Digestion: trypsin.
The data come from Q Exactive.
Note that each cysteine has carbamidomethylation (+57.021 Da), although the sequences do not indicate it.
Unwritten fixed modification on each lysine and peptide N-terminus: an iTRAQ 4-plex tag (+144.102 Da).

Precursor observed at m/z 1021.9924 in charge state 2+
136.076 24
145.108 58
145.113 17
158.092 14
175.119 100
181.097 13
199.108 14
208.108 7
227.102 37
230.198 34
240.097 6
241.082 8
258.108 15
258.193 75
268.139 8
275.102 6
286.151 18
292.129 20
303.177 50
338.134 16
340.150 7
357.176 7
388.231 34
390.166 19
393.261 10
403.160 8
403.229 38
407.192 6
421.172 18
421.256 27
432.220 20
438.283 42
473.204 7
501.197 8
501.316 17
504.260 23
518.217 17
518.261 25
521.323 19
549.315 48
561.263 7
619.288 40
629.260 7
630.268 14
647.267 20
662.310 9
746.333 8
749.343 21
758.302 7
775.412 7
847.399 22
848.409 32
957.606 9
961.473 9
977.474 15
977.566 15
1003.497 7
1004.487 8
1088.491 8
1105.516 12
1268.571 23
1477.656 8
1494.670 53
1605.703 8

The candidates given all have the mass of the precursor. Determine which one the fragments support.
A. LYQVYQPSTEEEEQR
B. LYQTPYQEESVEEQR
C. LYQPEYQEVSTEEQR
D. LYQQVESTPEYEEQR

Chosen: C (LYQPEYQEVSTEEQR). The b and y ion matches total 8 for A, 8 for B, 14 for C and 8 for D.

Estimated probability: 0.99
Peak annotations: 175.119 y1, 303.177 y2, 432.220 y3, 561.263 y4, 662.310 y5, 749.343 y6, 848.409 y7, 1105.516 y9, 1268.571 y10, 1494.670 y12, 258.193 b1, 421.256 b2, 549.315 b3, 775.412 b5, 158.092 y1-NH3, 286.151 y2-NH3, 1088.491 y9-NH3, 1477.656 y12-NH3, 1605.703 y13-NH3, 230.198 a1, 393.261 a2, 521.323 a3, 199.108 PE-CO internal, 227.102 PE internal, 240.097 QE-H2O internal, 258.108 QE internal, 292.129 YQ internal, 357.176 QEV internal, 390.166 PEY internal, 403.160 EYQ-H2O internal, 421.172 EYQ internal, 647.267 PEYQE internal, 746.333 PEYQEV internal, 136.076 immonium Y, 145.108 tag ion